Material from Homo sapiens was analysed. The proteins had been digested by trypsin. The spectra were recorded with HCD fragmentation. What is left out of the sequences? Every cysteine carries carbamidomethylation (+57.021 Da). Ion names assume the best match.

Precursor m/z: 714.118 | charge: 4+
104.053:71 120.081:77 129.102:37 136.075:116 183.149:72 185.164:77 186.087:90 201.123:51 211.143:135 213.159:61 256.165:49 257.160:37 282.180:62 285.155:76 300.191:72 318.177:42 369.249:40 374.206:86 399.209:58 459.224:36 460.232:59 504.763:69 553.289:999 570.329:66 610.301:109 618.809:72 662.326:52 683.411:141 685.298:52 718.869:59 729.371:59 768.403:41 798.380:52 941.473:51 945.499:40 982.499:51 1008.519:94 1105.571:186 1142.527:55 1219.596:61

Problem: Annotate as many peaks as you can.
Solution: 399.21 = y3 +HSR, 685.30 = y6 +NGD, 798.38 = y7 +I, 1008.52 = y9 +PI, 504.76 = y9++, 1105.57 = y10 +P, 553.29 = y10++, 618.81 = y11++ +M, 662.33 = y12++ +S, 718.87 = y13++ +L, 768.40 = y14++ +V, 211.14 = b2 +PL, 374.21 = b3 +Y, 570.33 = b5 +PV, 683.41 = b6 +I, 1219.60 = b11, 610.30 = y11-NH3++, 183.15 = a2, 185.16 = VI-CO internal, 201.12 = LS internal, 213.16 = VI internal, 256.17 = GVV internal, 282.18 = VLS-H2O internal, 285.16 = ING internal, 300.19 = VLS internal, 369.25 = GVVL internal, 104.05 = immonium M, 136.08 = immonium Y

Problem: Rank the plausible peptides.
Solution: PLYPVIYDSNGVVLSMPPIINGDHSR - 99%